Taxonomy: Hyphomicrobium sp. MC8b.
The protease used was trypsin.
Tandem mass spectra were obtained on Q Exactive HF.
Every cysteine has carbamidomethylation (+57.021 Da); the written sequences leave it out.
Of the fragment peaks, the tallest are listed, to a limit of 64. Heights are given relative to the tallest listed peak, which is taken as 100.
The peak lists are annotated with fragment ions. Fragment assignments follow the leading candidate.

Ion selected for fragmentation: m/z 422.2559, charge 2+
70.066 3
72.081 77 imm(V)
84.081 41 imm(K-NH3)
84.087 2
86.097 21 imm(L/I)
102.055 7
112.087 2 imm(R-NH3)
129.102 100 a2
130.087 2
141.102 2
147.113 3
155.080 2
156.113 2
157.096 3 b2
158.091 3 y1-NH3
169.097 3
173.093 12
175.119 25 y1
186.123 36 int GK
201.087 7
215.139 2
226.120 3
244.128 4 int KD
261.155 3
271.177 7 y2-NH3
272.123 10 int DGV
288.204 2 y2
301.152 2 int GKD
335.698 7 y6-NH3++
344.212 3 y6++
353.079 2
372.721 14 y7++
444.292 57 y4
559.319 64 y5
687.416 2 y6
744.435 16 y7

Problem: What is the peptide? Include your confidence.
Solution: VGKDGVIR (confident)

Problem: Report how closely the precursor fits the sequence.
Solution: theoretical_mz=422.2560; error=-0.2 ppm.

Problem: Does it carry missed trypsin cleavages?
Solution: Yes, 1: after K3.

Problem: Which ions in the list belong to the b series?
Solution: b2.